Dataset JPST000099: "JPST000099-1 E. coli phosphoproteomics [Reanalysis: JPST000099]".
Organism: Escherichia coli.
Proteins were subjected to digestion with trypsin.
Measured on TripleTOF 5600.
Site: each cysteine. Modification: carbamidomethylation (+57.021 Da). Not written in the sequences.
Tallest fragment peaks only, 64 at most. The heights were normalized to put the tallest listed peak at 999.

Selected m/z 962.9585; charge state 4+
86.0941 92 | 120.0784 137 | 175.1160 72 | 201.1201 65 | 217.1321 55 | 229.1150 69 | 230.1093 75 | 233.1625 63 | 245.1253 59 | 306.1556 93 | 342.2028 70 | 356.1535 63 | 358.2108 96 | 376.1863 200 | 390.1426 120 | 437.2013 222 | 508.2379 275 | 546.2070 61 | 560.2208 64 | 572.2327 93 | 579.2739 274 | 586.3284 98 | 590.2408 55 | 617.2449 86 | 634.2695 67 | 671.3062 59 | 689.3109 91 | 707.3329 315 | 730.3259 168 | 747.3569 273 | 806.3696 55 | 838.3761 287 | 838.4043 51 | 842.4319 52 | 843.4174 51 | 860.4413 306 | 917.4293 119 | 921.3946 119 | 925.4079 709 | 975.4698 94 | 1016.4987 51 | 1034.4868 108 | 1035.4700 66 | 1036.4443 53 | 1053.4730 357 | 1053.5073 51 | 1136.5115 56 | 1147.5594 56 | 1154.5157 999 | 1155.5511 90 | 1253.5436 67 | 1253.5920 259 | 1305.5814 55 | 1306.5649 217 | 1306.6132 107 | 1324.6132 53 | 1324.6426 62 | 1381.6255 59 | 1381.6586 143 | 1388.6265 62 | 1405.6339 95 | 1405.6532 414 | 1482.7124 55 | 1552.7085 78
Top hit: SGMNPFLLDSEDVFIDLLTDSGTGAVTQSMQAAMMR
Confidence: 99%
Monoisotopic mass: 3847.7777 Da
Precursor error: +7.1 ppm
Backbone bonds with an ion: 22 of 35
Source protein: Tryptophanase (tnaA, Q8XB34)
Residues: 34-69
Organism: Escherichia coli
Neutral mass: 3847.805 Da
Peak annotations:
86.0941 92 immonium L/I | 120.0784 137 immonium F | 175.1160 72 y1 | 201.1201 65 unassigned | 217.1321 55 unassigned | 229.1150 69 unassigned | 230.1093 75 unassigned | 233.1625 63 unassigned | 245.1253 59 unassigned | 306.1556 93 y2 | 342.2028 70 internal LLD | 356.1535 63 unassigned | 358.2108 96 internal PFL | 376.1863 200 internal FID | 390.1426 120 b4 | 437.2013 222 y3 | 508.2379 275 y4 | 546.2070 61 unassigned | 560.2208 64 unassigned | 572.2327 93 unassigned | 579.2739 274 y5 | 586.3284 98 internal PFLLD | 590.2408 55 unassigned | 617.2449 86 b6-NH3 | 634.2695 67 b6 | 671.3062 59 unassigned | 689.3109 91 unassigned | 707.3329 315 y6 | 730.3259 168 b7-NH3 | 747.3569 273 b7 | 806.3696 55 unassigned | 838.3761 287 y7 | 838.4043 51 unassigned | 842.4319 52 b8-H2O | 843.4174 51 b8-NH3 | 860.4413 306 b8 | 917.4293 119 unassigned | 921.3946 119 unassigned | 925.4079 709 y8 | 975.4698 94 b9 | 1016.4987 51 unassigned | 1034.4868 108 unassigned | 1035.4700 66 y9-H2O | 1036.4443 53 y9-NH3 | 1053.4730 357 y9 | 1053.5073 51 unassigned | 1136.5115 56 y10-H2O | 1147.5594 56 unassigned | 1154.5157 999 y10 | 1155.5511 90 unassigned | 1253.5436 67 unassigned | 1253.5920 259 y11 | 1305.5814 55 unassigned | 1306.5649 217 b12 | 1306.6132 107 y12-H2O | 1324.6132 53 y12 | 1324.6426 62 unassigned | 1381.6255 59 y13 | 1381.6586 143 unassigned | 1388.6265 62 b13-NH3 | 1405.6339 95 b13 | 1405.6532 414 unassigned | 1482.7124 55 y14 | 1552.7085 78 b14